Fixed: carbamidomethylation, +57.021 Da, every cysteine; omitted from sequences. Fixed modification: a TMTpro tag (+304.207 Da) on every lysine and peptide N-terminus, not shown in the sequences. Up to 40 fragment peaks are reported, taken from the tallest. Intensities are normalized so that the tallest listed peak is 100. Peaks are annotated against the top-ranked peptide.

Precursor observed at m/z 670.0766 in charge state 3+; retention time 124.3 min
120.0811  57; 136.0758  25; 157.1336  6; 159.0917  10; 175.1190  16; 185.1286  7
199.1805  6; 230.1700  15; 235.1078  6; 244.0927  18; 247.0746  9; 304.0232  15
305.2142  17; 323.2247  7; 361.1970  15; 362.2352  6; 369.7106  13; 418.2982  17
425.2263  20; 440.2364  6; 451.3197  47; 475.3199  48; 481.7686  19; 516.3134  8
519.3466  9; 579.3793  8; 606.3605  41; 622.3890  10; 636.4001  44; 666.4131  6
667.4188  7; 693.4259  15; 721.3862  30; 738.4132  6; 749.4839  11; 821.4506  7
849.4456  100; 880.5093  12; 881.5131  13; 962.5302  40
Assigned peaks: y1 = 451.3197 | y2 = 579.3793 | y3 = 636.4001 | y4 = 749.4839 | b1 = 362.2352 | b2 = 475.3199 | b3 = 606.3605 | b4 = 721.3862 | b5 = 849.4456 | b6 = 962.5302 | y10-NH3++ = 693.4259 | a5 = 821.4506 | int(IA-CO) = 157.1336 | int(IA) = 185.1286 | int(DQ) = 244.0927 | int(MD) = 247.0746 | intact tag = 305.2142
Best candidate: GIMDQLIALLGQK (99%)
Modified residues: only the fixed ones
Elemental formula: C78[13C]14H160N18[15N]4O24S
Mass error: +1.6 ppm
Intensity explained: 59%
Backbone bonds with an ion: 10 of 12
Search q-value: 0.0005
Source protein: Galactokinase (Galk1, A0A8I6ARU6)
Protein positions: 183-195
Neutral mass: 2007.208 Da
Specificity: one end was not made by the enzyme
Residues whose order the peaks leave open: I7-L9

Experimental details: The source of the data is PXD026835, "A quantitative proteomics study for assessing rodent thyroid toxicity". This sample is of Rattus norvegicus origin. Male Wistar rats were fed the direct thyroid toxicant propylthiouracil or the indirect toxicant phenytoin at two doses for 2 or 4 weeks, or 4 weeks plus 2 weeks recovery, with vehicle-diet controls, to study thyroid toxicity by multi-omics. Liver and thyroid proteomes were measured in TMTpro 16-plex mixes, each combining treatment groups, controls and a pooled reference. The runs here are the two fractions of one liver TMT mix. The sample: strain: Wistar (RjHan:WI), male; material: liver; fraction: 1. Proteins were subjected to digestion with trypsin. These are HCD spectra acquired on Q Exactive HF.